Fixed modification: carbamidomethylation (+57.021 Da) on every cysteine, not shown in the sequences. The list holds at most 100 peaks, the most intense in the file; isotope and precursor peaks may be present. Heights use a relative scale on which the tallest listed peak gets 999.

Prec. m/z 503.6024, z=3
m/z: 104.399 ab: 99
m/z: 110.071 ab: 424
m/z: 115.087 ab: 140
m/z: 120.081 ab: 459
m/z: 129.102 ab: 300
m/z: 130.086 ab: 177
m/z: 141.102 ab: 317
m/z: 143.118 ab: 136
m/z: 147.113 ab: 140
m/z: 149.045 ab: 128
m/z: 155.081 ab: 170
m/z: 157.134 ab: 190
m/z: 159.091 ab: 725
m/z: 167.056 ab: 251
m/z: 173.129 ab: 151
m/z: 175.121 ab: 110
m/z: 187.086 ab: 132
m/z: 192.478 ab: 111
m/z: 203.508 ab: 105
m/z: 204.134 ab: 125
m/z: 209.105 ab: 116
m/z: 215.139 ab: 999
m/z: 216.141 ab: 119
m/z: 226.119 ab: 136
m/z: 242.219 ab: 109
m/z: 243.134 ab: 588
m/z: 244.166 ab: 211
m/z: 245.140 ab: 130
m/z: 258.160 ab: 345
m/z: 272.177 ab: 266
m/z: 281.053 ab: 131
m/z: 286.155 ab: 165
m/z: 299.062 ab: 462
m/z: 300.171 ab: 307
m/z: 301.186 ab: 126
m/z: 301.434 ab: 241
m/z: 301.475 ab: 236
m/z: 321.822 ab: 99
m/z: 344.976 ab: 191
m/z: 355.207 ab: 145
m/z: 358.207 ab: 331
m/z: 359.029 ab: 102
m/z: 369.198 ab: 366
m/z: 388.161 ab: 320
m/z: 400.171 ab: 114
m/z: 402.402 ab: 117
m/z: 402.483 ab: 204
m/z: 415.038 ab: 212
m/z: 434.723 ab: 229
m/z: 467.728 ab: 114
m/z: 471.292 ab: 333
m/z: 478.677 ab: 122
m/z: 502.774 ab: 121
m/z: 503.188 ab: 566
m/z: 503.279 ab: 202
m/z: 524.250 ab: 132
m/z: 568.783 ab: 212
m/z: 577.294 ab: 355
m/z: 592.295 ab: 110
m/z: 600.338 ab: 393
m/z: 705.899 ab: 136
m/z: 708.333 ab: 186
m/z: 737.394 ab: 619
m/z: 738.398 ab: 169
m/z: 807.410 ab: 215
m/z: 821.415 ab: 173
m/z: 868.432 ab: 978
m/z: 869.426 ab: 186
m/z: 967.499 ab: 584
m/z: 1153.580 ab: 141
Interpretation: IEIWVMHEIGGPK
Match probability: 99%
PTMs: none | Calculated monoisotopic mass: 1507.7857 Da | Precursor error: -0.2 ppm | Intensity explained: 56% | Bond coverage: 11 of 12 | Precursor neutral mass: 1507.785 Da
Fragment ions:
110.071	H immonium
129.102	y1-H2O+
130.086	y1-NH3+
147.113	y1+
155.081	GP internal
159.091	W immonium
215.139	a2+
216.141	a2+ 13C
243.134	b2+
244.166	y2+
258.160	WV-CO internal
272.177	IW-CO internal
286.155	WV internal
300.171	IW internal
301.186	y3+
358.207	y4+
369.198	y7++
434.723	y8++
471.292	y5+
568.783	y10-NH3++
577.294	y10++
600.338	y6+
737.394	y7+
738.398	y7+ 13C
868.432	y8+
967.499	y9+
1153.580	y10+

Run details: The sample originates from Sus scrofa domesticus. Proteins were subjected to digestion with trypsin. Instrument: Q Exactive HF, HCD.